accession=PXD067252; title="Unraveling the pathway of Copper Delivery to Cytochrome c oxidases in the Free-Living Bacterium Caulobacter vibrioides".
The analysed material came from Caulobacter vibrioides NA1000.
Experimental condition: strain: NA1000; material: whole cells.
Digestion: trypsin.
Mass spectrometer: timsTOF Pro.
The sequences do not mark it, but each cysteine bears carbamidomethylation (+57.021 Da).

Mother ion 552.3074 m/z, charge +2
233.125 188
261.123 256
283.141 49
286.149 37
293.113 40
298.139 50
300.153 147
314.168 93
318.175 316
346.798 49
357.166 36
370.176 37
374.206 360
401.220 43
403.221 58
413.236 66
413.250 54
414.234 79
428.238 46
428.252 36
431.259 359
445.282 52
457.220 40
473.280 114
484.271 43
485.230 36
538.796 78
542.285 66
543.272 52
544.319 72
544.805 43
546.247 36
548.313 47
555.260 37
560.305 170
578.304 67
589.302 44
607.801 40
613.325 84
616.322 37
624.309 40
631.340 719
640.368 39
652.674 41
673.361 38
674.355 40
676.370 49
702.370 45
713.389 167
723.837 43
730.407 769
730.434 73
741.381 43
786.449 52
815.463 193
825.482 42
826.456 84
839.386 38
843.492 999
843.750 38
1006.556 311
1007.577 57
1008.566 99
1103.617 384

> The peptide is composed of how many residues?
10 residues long.

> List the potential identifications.
PYLVAELNGK (almost certain, 99%)

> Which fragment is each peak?
a2 (233.125), b2 (261.123), int VAE (300.153), int AEL (314.168), y3 (318.175), b3 (374.206), int LVAE (413.236), y8-H2O^2 (413.250), y4-NH3 (414.234), y4 (431.259), a4 (445.282), b4 (473.280), y5-H2O (542.285), y5-NH3 (543.272), b5 (544.319), y5 (560.305), y6-H2O (613.325), y6 (631.340), b6 (673.361), y7-NH3 (713.389), y7 (730.407), b7 (786.449), y8-H2O (825.482), y8-NH3 (826.456), y8 (843.492), y9 (1006.556)

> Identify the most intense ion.
It is y8 at m/z 843.492: the last 8 residues (LVAELNGK), charge 1+.

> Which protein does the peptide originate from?
Phosphinothricin N-acetyltransferase (CCNA_00984, A0A0H3C6W1), residues 54 to 63.